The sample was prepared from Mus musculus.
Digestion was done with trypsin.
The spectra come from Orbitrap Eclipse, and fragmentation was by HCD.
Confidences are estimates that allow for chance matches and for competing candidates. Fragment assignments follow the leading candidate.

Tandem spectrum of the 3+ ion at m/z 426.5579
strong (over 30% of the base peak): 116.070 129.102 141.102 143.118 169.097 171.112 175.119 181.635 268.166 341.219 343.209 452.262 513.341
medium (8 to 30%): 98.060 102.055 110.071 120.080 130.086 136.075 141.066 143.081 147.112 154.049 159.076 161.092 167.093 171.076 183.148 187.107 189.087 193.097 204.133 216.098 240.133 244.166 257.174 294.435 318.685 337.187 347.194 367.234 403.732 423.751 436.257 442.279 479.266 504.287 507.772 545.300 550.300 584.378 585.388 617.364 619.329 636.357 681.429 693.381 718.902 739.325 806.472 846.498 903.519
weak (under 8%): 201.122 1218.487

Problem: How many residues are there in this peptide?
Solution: Its length is 12 residues.

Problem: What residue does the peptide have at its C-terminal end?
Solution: Arginine (R).

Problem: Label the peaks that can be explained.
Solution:
175.119	y1
343.209	y3
442.279	y4
636.357	y5
318.685	y5 2+
693.381	y6
347.194	y6 2+
806.472	y7
403.732	y7 2+
903.519	y8
452.262	y8 2+
545.300	y10 2+
189.087	b2
619.329	y5-NH3
507.772	y9-H2O 2+
171.076	b2-H2O
161.092	a2
268.166	PLG internal
102.055	E immonium
110.071	H immonium

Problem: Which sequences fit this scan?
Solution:
1. STGEPLGH(cam)VPAR [0.90]